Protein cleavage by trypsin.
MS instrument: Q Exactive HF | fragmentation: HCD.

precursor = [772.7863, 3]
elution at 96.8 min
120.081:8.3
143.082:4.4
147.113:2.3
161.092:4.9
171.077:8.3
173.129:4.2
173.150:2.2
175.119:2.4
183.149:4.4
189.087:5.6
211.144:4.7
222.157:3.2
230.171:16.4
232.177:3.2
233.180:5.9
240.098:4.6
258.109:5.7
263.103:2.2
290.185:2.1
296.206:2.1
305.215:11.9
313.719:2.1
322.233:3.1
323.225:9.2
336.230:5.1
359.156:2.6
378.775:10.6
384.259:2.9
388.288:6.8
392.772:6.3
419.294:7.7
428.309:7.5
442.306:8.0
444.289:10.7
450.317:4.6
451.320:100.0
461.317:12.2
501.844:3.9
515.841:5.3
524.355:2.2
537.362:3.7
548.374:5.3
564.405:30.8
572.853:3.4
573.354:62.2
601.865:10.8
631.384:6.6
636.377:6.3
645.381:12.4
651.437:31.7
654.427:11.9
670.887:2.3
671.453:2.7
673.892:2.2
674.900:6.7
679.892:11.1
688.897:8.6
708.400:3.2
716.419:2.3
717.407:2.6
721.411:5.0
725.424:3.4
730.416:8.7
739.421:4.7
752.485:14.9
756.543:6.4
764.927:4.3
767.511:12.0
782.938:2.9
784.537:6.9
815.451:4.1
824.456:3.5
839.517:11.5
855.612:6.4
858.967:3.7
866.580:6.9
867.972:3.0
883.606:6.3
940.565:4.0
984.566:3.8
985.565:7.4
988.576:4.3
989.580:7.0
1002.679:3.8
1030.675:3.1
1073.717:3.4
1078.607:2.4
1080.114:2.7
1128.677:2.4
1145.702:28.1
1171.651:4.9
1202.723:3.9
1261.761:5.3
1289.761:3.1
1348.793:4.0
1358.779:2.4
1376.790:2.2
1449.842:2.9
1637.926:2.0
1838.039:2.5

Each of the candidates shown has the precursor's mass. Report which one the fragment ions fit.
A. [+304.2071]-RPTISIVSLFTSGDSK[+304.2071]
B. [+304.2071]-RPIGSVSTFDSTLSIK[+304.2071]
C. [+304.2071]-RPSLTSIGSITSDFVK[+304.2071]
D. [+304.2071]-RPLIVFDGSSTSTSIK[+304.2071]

Candidate D. Matched b and y ions stand at 2 for A, 6 for B, 2 for C and 26 for D.

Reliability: 99%
Peak identities:
* 120.081 = immonium F
* 161.092 = internal ST-CO
* 171.077 = internal ST-H2O
* 183.149 = internal PL-CO
* 189.087 = internal ST
* 211.144 = internal PL
* 263.103 = internal FD
* 305.215 = tag ion
* 336.230 = b3++
* 384.259 = b4-NH3++
* 392.772 = b4++
* 442.306 = b5++
* 451.320 = y1+
* 461.317 = b1+
* 515.841 = b6++
* 564.405 = y2+
* 573.354 = b7++
* 601.865 = b8++
* 636.377 = b9-H2O++
* 645.381 = b9++
* 651.437 = y3+
* 654.427 = b3-NH3+
* 671.453 = b3+
* 679.892 = b10-H2O++
* 688.897 = b10++
* 730.416 = b11-H2O++
* 739.421 = b11++
* 752.485 = y4+
* 756.543 = a4+
* 767.511 = b4-NH3+
* 782.938 = b12++
* 784.537 = b4+
* 824.456 = b13-H2O++
* 839.517 = y5+
* 855.612 = a5+
* 866.580 = b5-NH3+
* 867.972 = b14-H2O++
* 883.606 = b5+
* 940.565 = y6+
* 1002.679 = a6+
* 1030.675 = b6+
* 1128.677 = b7-NH3+
* 1145.702 = b7+
* 1171.651 = y9+
* 1202.723 = b8+
* 1261.761 = a9+
* 1289.761 = b9+
* 1348.793 = a10+
* 1358.779 = b10-H2O+
* 1376.790 = b10+
* 1838.039 = y15-H2O+